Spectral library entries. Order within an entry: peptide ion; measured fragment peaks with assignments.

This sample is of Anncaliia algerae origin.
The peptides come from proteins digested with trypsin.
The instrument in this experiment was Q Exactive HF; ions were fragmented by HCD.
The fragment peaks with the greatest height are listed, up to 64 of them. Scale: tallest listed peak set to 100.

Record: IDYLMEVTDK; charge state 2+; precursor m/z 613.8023
ion 1114.5298: 20.72
ion 941.5337: 23.82
ion 722.3365: 34.38 <y6>
ion 462.2538: 20.30 <y4>
ion 418.4768: 17.50
ion 392.1835: 32.37 <b3>
ion 303.5369: 19.54
ion 290.7580: 16.86
ion 256.8390: 15.61
ion 249.1590: 17.59
ion 229.1190: 55.03 <b2>
ion 201.1226: 33.74 <a2>
ion 147.1126: 28.52 <y1>
ion 138.0803: 18.79
ion 136.0758: 100.00 <immonium Y>
ion 129.1026: 27.59 <y1-H2O>
ion 120.0804: 20.17
ion 106.0318: 15.60
Conf.: high

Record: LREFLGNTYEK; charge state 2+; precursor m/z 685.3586
ion 1223.5939: 43.94 <b10>
ion 1195.5920: 15.73
ion 1094.5587: 28.94 <b9>
ion 1066.5635: 24.39 <a9>
ion 931.4980: 22.16 <b8>
ion 913.4788: 22.43 <b8-H2O>
ion 903.5221: 18.78
ion 830.4537: 22.13 <b7>
ion 716.4193: 14.74 <b6>
ion 699.9678: 13.67
ion 676.8517: 22.05 <precursor-NH3++>
ion 546.3023: 13.74 <b4>
ion 466.2485: 19.88 <b8++>
ion 457.2527: 15.20 <b8-H2O++>
ion 439.2188: 26.66 <y3>
ion 410.8271: 12.89
ion 359.0280: 39.02
ion 355.0691: 23.17
ion 324.5688: 11.82
ion 322.3529: 11.95
ion 276.1552: 35.39 <y2>
ion 258.1440: 36.20 <y2-H2O>
ion 253.1668: 17.73 <b2-NH3>
ion 240.1330: 13.11
ion 216.4970: 20.05
ion 177.1123: 17.88
ion 147.1130: 71.08 <y1>
ion 136.0755: 94.30 <immonium Y>
ion 133.0857: 42.31
ion 130.0862: 55.60 <y1-NH3>
ion 129.1024: 100.00 <y1-H2O>
ion 120.0808: 26.24 <immonium F>
ion 110.0714: 14.39
ion 102.0549: 19.74 <immonium E>
Conf.: high